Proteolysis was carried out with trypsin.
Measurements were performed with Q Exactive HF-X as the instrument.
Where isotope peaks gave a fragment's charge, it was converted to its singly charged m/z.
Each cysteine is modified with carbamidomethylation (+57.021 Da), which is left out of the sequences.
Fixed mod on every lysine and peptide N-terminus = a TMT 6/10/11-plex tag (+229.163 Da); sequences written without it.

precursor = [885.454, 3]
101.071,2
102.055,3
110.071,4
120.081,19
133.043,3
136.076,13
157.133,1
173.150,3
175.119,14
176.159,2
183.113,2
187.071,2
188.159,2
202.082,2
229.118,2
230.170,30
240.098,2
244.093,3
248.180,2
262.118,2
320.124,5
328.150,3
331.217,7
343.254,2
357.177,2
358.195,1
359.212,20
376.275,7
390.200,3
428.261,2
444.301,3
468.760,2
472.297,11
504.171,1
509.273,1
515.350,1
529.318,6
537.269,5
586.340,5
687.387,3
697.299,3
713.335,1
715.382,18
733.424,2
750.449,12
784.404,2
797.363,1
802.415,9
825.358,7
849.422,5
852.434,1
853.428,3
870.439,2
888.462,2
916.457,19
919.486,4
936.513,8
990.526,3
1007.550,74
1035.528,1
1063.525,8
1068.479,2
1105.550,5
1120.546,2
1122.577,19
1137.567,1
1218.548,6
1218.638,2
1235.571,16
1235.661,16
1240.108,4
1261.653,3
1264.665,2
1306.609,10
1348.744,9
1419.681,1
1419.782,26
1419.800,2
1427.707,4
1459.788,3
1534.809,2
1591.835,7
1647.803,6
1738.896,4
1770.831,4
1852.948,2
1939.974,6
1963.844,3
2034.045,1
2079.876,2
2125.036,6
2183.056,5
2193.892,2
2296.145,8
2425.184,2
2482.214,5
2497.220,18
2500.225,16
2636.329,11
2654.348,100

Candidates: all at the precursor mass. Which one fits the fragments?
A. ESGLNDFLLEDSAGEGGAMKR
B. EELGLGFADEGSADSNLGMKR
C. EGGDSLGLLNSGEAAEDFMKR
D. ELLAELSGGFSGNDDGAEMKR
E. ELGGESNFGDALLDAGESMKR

Result: E, ELGGESNFGDALLDAGESMKR.

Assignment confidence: 99%
Annotated peaks:
m/z 102.055: immonium E
m/z 120.081: immonium F
m/z 175.119: y1
m/z 187.071: internal GE
m/z 202.082: internal SN
m/z 229.118: internal LD
m/z 230.170: intact tag
m/z 244.093: internal GGE
m/z 262.118: internal NF
m/z 320.124: internal FGD
m/z 331.217: a1
m/z 357.177: internal LGGE
m/z 359.212: b1
m/z 444.301: a2
m/z 468.760: y6++
m/z 472.297: b2
m/z 515.350: y2-NH3
m/z 529.318: b3
m/z 586.340: b4
m/z 687.387: a5
m/z 715.382: b5
m/z 733.424: y4-NH3
m/z 750.449: y4
m/z 784.404: b6-H2O
m/z 802.415: b6
m/z 888.462: a7
m/z 916.457: b7
m/z 919.486: y6-NH3
m/z 936.513: y6
m/z 990.526: y7-NH3
m/z 1007.550: y7
m/z 1035.528: a8
m/z 1063.525: b8
m/z 1105.550: y8-NH3
m/z 1120.546: b9
m/z 1122.577: y8
m/z 1218.548: b10-NH3
m/z 1218.638: y9-NH3
m/z 1235.571: b10
m/z 1235.661: y9
m/z 1306.609: b11
m/z 1348.744: y10
m/z 1419.782: y11
m/z 1534.809: y12
m/z 1591.835: y13
m/z 1647.803: b14
m/z 1738.896: y14
m/z 1852.948: y15
m/z 1939.974: y16
m/z 2183.056: y19
m/z 2296.145: y20
m/z 2654.348: precursor